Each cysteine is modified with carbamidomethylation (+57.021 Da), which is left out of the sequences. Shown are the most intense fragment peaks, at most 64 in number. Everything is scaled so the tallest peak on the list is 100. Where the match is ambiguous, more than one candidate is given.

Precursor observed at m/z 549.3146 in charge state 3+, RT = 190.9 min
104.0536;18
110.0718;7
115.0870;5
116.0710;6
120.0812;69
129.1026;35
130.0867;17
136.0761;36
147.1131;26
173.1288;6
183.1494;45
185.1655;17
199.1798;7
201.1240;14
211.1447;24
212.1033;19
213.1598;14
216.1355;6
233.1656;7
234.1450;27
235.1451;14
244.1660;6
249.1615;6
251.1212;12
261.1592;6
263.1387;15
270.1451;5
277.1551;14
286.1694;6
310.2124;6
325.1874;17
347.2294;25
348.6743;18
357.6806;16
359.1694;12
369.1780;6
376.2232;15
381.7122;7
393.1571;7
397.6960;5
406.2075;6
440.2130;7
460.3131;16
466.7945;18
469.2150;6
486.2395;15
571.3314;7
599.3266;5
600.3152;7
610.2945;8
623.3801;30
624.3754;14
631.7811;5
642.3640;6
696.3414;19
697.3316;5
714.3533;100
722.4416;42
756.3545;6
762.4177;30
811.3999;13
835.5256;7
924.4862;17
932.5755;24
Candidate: NTRNLDPLVYLLSK (confidence 0.99)
Modifications: none; Precursor mass error: +1.3 ppm; Backbone bonds with an ion: 10 of 13; Source protein: Gamma-tubulin complex component 2 (TUBGCP2, Q9BSJ2); Taxon: Homo sapiens; Order taken from the database: N1-N4
Explained peaks:
y1	147.1131
y2	234.1450
y3	347.2294
y4	460.3131
y5	623.3801
y6	722.4416
y7	835.5256
y8	932.5755
y8²⁺	466.7945
b4	486.2395
b5	599.3266
b6	714.3533
b6²⁺	357.6806
b7	811.3999
b7²⁺	406.2075
b8	924.4862
y1-H2O	129.1026
y1-NH3	130.0867
y2-H2O	216.1355
b4-NH3	469.2150
b6-H2O	696.3414
b6-NH3	697.3316
b6-H2O²⁺	348.6743
b7-NH3²⁺	397.6960
a5	571.3314
int(LS-CO)	173.1288
int(PL-CO)	183.1494
int(LV-CO)	185.1655
int(LS)	201.1240
int(PL)	211.1447
int(LV)	213.1598
int(VY-CO)	235.1451
int(YL-CO)	249.1615
int(VY)	263.1387
int(YL)	277.1551
int(PLV)	310.2124
int(LVY)	376.2232
int(NLDP)	440.2130
Imm-Y	136.0761

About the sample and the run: The sample was obtained from Homo sapiens. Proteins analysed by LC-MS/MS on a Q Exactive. The sample: method: Q Exactive, LC-MS/MS. Digestion protease: trypsin. The spectra were recorded with HCD fragmentation.